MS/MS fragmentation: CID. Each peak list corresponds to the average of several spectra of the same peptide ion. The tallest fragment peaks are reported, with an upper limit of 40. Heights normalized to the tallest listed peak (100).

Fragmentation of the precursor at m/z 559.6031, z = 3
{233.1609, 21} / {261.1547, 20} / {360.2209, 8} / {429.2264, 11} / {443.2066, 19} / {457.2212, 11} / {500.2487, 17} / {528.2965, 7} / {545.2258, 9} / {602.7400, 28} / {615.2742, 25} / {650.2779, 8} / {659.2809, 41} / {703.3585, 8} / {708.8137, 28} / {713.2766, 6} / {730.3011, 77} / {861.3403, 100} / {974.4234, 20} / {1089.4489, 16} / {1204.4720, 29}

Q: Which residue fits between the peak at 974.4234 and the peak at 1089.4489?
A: Peak-to-peak difference 115.0255; matches aspartate (D), residue mass 115.0269.

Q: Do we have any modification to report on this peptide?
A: The answer is no.

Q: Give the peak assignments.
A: y4+ 500.2487 | y5+ 615.2742 | y6+ 730.3011 | y7+ 861.3403 | y8+ 974.4234 | y9+ 1089.4489 | y9++ 545.2258 | y10+ 1204.4720 | y10++ 602.7400 | y11++ 659.2809 | y12++ 708.8137 | b2+ 261.1547 | b3+ 360.2209 | b6+ 703.3585 | y6-NH3+ 713.2766 | y11-H2O++ 650.2779 | a2+ 233.1609 | VLDD internal 443.2066 | LDDI internal 457.2212

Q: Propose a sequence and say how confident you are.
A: FLVLDDIMDDSHTR
Est. probability: 0.99
Not ruled out: none

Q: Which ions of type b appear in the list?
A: b2, b3 and b6.

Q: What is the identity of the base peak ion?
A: m/z 861.3403 = y7+; the last 7 residues (MDDSHTR), charge 1+.